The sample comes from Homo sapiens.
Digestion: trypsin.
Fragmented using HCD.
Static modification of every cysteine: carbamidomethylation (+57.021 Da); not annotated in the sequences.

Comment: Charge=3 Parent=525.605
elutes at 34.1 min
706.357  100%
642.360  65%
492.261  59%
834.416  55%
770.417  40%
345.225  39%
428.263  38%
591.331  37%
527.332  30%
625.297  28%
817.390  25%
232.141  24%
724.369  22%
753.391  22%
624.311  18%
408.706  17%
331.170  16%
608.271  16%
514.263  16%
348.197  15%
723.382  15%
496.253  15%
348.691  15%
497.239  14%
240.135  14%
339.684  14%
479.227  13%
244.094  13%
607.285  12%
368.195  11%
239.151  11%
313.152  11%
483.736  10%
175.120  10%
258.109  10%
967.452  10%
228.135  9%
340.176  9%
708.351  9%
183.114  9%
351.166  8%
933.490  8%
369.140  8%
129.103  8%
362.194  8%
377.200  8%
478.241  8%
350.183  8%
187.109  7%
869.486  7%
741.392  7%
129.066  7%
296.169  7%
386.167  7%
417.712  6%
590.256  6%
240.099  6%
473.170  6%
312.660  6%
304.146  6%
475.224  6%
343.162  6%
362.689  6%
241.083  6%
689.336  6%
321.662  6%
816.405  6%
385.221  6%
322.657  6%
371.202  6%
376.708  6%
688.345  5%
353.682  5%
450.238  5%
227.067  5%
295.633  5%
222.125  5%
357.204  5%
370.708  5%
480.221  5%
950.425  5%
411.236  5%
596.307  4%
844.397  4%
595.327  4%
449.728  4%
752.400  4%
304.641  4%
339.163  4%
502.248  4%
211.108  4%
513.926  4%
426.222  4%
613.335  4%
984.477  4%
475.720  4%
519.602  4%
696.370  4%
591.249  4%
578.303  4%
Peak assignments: 175.12 is y1; 228.14 is int. QV; 232.14 is y2; 239.15 is b2-H2O; 240.10 is int. QE-H2O; 240.14 is b2-NH3; 244.09 is int. QD; 258.11 is int. QE; 296.17 is y5^2; 312.66 is b5-H2O^2; 313.15 is b5-NH3^2; 321.66 is b5^2; 343.16 is int. VQD; 345.23 is y3; 353.68 is y6^2; 362.19 is b6-H2O^2; 362.69 is b6-NH3^2; 368.20 is b3-NH3; 371.20 is b6^2; 385.22 is b3; 386.17 is int. QEQ; 408.71 is y7-H2O^2; 417.71 is y7^2; 426.22 is b7-H2O^2; 428.26 is y4-CH4SO; 475.22 is int. DVM[Oxidation]L; 483.74 is b8-H2O^2; 492.26 is y4; 496.25 is b4-H2O; 497.24 is b4-NH3; 514.26 is b4; 519.60 is parent-H2O^3; 527.33 is y5-CH4SO; 591.33 is y5; 607.29 is b10-NH3^2; 624.31 is b5-H2O; 625.30 is b5-NH3; 642.36 is y6-CH4SO; 688.35 is y6-H2O; 689.34 is y6-NH3; 706.36 is y6; 723.38 is b6-H2O; 724.37 is b6-NH3; 741.39 is b6; 770.42 is y7-CH4SO; 816.41 is y7-H2O; 817.39 is y7-NH3; 834.42 is y7; 869.49 is y8-CH4SO; 933.49 is y8; 967.45 is b8-NH3; 984.48 is b8
Putative peptide: QKQEQVQDVM[Oxidation]LGR - secure, 99%
Chemical formula: C64H111N21O23S | Explained intensity: 73% | Measured neutral mass: 1573.793 Da | Order taken from the database: Q1-Q3